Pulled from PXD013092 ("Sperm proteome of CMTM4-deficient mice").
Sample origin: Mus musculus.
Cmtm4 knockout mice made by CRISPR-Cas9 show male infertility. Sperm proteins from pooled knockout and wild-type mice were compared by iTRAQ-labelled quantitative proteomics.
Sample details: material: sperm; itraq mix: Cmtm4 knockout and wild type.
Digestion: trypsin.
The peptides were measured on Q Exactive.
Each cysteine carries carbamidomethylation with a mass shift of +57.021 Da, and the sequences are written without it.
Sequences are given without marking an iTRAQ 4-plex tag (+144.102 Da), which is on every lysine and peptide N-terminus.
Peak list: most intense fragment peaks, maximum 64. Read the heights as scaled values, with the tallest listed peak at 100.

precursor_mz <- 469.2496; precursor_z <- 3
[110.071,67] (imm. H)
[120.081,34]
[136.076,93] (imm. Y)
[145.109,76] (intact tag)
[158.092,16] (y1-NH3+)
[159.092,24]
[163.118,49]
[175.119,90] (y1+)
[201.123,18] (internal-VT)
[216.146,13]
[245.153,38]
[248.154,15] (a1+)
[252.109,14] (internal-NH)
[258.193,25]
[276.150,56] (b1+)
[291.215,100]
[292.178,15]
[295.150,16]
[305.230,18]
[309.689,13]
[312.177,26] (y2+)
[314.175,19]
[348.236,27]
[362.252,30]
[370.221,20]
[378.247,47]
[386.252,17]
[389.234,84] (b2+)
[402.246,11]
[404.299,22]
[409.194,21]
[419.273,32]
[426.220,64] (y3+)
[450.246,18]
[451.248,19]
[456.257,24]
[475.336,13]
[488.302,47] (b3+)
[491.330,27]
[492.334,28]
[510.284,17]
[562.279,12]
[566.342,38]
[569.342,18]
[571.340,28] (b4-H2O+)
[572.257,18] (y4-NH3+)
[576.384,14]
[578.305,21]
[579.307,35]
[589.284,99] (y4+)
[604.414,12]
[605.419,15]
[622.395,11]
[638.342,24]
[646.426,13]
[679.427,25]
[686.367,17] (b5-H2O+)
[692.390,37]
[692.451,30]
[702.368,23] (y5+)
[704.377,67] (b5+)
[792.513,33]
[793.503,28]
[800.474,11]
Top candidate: MIVTDIYNHR
Conf.: confident, 99%
Modified residues: only the fixed ones | Formula: C59[13C]3H100N17[15N]O17S | Cleavages seen: 8 of 9 | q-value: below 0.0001 | From protein: Ubiquitin carboxyl-terminal hydrolase 15 (Usp15, Q8R5H1) | Stretches of unproven order: T4-D5